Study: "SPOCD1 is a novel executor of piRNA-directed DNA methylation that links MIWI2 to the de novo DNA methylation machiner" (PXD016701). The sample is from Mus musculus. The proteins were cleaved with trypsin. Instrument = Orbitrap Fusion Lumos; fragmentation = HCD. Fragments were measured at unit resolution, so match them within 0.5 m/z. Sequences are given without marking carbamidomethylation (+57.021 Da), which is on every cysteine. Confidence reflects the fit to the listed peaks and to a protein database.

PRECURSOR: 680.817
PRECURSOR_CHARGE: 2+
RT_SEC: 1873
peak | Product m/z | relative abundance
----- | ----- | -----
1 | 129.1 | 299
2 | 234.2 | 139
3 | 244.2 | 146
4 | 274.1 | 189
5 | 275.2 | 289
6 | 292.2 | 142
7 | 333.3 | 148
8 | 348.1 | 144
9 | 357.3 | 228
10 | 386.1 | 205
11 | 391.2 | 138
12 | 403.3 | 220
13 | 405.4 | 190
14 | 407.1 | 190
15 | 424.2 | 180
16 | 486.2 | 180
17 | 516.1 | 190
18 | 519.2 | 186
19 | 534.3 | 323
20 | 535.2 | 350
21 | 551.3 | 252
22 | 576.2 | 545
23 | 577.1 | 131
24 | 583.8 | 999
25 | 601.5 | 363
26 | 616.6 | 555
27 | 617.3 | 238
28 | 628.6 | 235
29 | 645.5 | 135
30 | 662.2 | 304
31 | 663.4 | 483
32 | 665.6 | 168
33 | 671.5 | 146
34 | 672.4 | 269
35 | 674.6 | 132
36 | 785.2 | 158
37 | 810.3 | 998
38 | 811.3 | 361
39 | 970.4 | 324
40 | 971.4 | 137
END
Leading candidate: KYVCPHPSCGR (high, 99%)
Modifications: only the fixed ones; Elemental formula: C57H89N19O16S2; Calculated mass: 1359.6176 Da; Intensity explained: 47%; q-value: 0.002; Neutral mass: 1359.619 Da; Stretches of unproven order: P7-R11
Matched peaks:
274.1: b2-H2O
275.2: b2-NH3
292.2: b2
357.3: y6^2+
391.2: b3
534.3: b4-NH3
535.2: y9^2+
551.3: b4
576.2: y5
577.1: y5 M+1
616.6: y10^2+
785.2: b6
810.3: y7
811.3: y7 M+1
970.4: y8
971.4: y8 M+1